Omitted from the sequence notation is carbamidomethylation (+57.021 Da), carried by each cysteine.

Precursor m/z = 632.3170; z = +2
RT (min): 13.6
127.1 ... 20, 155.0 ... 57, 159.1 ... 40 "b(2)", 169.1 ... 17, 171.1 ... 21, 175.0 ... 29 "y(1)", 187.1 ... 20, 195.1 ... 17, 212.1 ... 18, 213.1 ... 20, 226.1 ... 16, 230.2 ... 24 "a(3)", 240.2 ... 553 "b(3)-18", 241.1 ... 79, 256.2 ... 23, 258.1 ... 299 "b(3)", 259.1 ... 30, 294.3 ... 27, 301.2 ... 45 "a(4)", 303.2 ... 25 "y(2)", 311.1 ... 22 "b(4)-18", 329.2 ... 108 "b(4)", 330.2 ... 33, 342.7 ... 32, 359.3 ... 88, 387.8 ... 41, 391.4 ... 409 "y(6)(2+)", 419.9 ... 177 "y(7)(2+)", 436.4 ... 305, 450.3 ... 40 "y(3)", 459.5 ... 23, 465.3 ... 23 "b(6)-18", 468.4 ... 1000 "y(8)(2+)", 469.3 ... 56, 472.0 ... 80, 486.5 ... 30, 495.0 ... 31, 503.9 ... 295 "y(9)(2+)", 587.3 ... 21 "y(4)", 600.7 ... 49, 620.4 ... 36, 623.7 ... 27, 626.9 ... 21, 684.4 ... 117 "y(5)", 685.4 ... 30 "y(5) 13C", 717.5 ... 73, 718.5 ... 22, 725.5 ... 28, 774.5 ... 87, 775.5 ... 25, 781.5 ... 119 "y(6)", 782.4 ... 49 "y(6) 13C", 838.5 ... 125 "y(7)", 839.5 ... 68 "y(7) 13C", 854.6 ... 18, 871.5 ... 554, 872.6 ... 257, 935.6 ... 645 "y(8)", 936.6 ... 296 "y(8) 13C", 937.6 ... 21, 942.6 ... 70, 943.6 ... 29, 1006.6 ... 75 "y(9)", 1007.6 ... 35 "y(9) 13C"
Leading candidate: ASVAPGPPHM(ox)QR
ID confidence: secure, 99%
Mass error: +0.4 ppm
Protein's organism: Toxoplasma gondii
Measured neutral mass: 1262.619 Da
Order not shown by the fragments: A1-S2

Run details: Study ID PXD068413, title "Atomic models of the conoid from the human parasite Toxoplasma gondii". This one is from Toxoplasma gondii. The peptides result from digestion with trypsin. Acquired on Orbitrap Eclipse. The fragment scans are low resolution (about ±0.5 m/z).